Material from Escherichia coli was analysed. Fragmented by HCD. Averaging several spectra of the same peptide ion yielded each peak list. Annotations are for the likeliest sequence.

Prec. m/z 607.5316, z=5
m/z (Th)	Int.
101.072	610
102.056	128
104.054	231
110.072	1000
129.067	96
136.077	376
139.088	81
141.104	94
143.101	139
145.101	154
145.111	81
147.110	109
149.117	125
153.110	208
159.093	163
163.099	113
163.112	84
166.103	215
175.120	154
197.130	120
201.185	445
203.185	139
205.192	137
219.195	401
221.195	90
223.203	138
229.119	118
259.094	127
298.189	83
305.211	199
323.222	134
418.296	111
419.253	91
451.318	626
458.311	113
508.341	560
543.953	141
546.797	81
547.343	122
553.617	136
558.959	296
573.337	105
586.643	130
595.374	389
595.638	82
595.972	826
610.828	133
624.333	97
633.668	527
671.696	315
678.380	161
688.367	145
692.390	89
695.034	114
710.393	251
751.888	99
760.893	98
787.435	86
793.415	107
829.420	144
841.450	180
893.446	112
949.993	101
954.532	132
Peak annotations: y1 +K[+304.2054] = 451.318 | y2 +G = 508.341 | y3 +S = 595.374 | y3 2+ = 298.189 | y4 +D = 710.393 | b1 +[+304.2054]-L = 418.296 | b2 +E = 547.343 | b3 +M = 678.380 | b4 +Y = 841.450 | b5 +L = 954.532 | b7 2+ +HE = 610.828 | b10 2+ +AQT = 760.893 | b11 2+ +H = 829.420 | b12 2+ +Q = 893.446 | b12 3+ = 595.972 | b13 2+ +L = 949.993 | b13 3+ = 633.668 | b15 3+ +LA = 695.034 | y4-H2O = 692.390 | b10-H2O 2+ = 751.888 | internal LD = 229.119 | imm(Q) = 101.072 | imm(E) = 102.056 | imm(M) = 104.054 | imm(H) = 110.072 | imm(Y) = 136.077 | cleaved tag = 305.211
Proposed sequence: [+304.2054]-LEMYLHEAQTHQLLAQLDSGK[+304.2054]
How sure: 99%
Theoretical neutral mass: 3032.6215 Da
Taxon: Escherichia coli
Residues the ladder does not order: H6-E7, A8-T10, L14-A15, Q16-L17